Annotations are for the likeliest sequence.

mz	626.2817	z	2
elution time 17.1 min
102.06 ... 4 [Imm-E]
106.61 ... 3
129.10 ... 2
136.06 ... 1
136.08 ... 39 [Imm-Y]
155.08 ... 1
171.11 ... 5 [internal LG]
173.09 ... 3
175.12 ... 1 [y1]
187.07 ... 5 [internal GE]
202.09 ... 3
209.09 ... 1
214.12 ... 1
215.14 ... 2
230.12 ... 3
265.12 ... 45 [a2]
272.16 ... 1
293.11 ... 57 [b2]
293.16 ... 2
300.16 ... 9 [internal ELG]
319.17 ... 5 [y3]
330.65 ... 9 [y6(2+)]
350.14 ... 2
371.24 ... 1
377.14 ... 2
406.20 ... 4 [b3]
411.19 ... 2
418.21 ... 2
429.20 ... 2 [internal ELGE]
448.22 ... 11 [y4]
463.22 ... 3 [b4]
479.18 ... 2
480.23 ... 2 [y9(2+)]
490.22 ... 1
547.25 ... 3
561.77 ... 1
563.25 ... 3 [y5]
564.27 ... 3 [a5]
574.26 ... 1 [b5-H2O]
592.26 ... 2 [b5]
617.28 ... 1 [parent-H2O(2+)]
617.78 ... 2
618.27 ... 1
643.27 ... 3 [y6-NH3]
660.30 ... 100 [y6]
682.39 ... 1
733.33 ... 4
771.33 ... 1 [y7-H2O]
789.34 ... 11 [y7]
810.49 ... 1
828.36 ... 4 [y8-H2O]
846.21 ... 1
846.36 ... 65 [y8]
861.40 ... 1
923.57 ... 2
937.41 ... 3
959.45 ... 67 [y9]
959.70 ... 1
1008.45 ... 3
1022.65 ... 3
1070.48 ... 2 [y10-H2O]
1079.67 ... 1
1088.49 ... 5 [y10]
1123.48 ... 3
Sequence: YELGEPDESGR
Reliability: 0.99
Elemental formula: C52H78N14O22 | Precursor mass error: +5.9 ppm | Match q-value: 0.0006

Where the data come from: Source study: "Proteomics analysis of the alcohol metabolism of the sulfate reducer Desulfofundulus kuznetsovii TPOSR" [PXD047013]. The sample comes from Desulfofundulus sp. TPOSR. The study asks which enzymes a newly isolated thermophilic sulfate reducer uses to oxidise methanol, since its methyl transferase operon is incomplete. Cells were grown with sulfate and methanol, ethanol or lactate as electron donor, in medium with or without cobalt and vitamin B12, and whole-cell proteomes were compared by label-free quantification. Sample details: strain: TPOSR (DSM 110707); genome: GCF_011393055.1; material: cells; treatment: methanol (20 mM) as electron donor; time: mid-exponential phase. enzyme=trypsin. Acquisition: HCD on Orbitrap Exploris 480.